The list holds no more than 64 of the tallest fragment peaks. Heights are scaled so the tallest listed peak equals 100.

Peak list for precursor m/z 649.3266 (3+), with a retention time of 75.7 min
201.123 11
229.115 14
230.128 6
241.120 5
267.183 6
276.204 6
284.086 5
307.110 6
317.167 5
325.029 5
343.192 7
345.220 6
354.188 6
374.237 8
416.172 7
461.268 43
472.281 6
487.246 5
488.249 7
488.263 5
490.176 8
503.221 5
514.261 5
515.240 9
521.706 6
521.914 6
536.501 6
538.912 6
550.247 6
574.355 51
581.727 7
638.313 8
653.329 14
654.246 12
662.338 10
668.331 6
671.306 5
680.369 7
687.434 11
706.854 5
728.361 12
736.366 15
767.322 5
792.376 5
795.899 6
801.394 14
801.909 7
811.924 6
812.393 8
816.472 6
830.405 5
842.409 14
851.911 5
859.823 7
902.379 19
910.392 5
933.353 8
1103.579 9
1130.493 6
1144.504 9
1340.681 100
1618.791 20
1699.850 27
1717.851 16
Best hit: DLVFMHTDGNEIISNIK - 0.99
Chemical formula: C85H136N22O28S; Monoisotopic mass: 1944.9615 Da; Precursor error: -1.8 ppm; Intensity explained: 53%; Bonds covered: 9 of 16; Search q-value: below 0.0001
Fragment matches: 1340.681 [y12], 574.355 [y5], 461.268 [y4], 1699.850 [y15-H2O], 1618.791 [y14], 1717.851 [y15], 736.366 [y13^2+], 801.394 [y14-NH3^2+], 229.115 [b2], 687.434 [y6], 201.123 [a2], 662.338 [y12-NH3^2+], 515.240 [internal-VFMH], 374.237 [y3], 416.172 [internal-FMH], 1130.493 [b10], 816.472 [y7]

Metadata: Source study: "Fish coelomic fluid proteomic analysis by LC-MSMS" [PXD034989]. For digestion, trypsin was used. Data were collected on timsTOF Pro.